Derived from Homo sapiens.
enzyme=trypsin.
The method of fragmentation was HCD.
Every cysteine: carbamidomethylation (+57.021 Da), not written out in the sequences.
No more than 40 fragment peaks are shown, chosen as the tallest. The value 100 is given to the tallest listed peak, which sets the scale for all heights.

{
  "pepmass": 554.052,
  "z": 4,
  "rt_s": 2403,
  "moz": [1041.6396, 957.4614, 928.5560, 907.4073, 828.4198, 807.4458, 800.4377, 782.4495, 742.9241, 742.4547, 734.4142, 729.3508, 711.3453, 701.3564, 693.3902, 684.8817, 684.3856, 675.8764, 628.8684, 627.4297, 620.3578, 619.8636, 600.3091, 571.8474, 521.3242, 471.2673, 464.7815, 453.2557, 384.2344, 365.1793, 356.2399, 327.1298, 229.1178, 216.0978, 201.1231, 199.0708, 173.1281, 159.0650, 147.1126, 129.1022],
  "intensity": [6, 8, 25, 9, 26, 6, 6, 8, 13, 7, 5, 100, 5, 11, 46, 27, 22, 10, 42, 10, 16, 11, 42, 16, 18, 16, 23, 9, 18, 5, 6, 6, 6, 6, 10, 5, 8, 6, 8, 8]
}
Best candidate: RNLSEEVENTISVDRPVKK (very strong)
Calculated monoisotopic mass: 2212.1812 Da | Share of listed intensity explained: 92% | Cleavages seen: 12 of 18 | Organism: Homo sapiens | Observed mass: 2212.179 Da | Order not shown by the fragments: R1-L3, S12-V13, R15-K18
Ion assignments: y(1) = 147.1126 | y(5) = 627.4297 | y(6) = 742.4547 | y(8) = 928.5560 | y(8)++ = 464.7815 | y(9) = 1041.6396 | y(9)++ = 521.3242 | y(10)++ = 571.8474 | y(11)++ = 628.8684 | y(12)++ = 693.3902 | y(13)++ = 742.9241 | y(14)++ = 807.4458 | b(3) = 384.2344 | b(4) = 471.2673 | b(5) = 600.3091 | b(6) = 729.3508 | b(6)++ = 365.1793 | b(7) = 828.4198 | b(8) = 957.4614 | y(1)-H2O = 129.1022 | y(11)-H2O++ = 619.8636 | y(11)-NH3++ = 620.3578 | y(12)-H2O++ = 684.3856 | y(12)-NH3++ = 684.8817 | y(13)-NH3++ = 734.4142 | b(4)-H2O = 453.2557 | b(6)-H2O = 711.3453 | a(3) = 356.2399 | a(6) = 701.3564 | int. LS-CO = 173.1281 | int. LS = 201.1231 | int. NT = 216.0978 | int. EV = 229.1178